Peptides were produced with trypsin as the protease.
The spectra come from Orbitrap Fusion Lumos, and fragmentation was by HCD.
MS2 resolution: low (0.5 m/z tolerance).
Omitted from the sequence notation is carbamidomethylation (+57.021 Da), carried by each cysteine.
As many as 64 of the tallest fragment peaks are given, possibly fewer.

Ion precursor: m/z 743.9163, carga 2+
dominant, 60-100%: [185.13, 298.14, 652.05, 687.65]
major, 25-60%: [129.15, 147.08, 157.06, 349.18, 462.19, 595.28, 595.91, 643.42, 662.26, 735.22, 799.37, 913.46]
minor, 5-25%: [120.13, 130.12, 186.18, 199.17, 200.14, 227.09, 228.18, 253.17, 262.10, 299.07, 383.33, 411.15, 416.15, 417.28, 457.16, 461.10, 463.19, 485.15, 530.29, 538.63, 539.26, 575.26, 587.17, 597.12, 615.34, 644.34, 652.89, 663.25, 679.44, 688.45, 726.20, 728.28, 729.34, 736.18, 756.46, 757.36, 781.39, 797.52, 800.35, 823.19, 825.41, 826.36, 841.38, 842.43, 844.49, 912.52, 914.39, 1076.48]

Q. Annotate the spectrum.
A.
- 147.08: y1
- 262.10: y2
- 349.18: y3
- 462.19: y4
- 575.26: y5
- 662.26: y6
- 799.37: y7
- 913.46: y8
- 1076.48: y9
- 595.28: y10++
- 652.05: y11++
- 687.65: y12++
- 185.13: b2
- 298.14: b3
- 411.15: b4
- 825.41: b7
- 912.52: b8
- 129.15: y1-H2O
- 781.39: y7-H2O
- 157.06: a2
- 383.33: a4
- 457.16: y8++ or b8++
- 463.19: y4 13C
- 663.25: y6 13C
- 800.35: y7 13C
- 914.39: y8 13C

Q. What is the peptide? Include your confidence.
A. IALLYNHSILSDK (prob. 99%)

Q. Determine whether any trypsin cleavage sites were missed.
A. The peptide contains none.

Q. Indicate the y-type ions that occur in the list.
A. y1, y2, y3, y4, y5, y6, y7, y8, y9, y10, y11 and y12.

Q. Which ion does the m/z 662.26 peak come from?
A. The ion at m/z 662.26 is y6, corresponding to the last 6 residues (SILSDK), charge 1+.